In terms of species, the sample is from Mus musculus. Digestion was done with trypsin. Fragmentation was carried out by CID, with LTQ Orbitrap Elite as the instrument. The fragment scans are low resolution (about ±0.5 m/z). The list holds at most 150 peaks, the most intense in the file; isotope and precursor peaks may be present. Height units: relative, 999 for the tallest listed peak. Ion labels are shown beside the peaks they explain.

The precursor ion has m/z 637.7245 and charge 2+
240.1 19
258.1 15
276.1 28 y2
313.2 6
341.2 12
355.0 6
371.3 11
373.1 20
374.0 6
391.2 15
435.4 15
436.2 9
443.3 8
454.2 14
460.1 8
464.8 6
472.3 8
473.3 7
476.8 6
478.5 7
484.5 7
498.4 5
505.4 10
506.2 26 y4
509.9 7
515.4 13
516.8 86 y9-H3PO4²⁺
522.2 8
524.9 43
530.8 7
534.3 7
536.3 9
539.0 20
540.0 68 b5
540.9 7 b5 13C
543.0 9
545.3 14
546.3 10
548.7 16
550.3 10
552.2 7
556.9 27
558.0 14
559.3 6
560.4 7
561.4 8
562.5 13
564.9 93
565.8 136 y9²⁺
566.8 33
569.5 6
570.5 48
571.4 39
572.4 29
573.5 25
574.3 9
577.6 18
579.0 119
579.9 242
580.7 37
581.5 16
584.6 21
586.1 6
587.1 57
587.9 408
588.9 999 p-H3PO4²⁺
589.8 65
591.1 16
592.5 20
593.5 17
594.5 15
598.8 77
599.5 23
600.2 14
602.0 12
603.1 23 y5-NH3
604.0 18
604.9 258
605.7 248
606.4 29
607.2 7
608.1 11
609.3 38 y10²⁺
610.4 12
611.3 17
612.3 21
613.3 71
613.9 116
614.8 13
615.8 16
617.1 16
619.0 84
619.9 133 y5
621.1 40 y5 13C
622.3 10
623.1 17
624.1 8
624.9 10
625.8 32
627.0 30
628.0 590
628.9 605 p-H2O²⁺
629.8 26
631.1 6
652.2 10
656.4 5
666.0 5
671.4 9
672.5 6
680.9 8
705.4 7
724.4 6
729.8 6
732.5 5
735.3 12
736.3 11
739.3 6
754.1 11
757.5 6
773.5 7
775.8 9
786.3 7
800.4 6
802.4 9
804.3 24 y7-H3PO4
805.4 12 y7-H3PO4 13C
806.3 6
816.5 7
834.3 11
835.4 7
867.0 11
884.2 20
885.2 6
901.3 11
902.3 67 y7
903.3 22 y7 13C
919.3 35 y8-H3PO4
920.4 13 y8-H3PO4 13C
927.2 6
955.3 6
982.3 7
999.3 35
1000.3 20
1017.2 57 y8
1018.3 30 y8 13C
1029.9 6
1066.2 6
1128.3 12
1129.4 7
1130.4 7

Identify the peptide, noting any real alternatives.
GSLDS[Phospho]DNDDEK [0.99]

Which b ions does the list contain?
b5.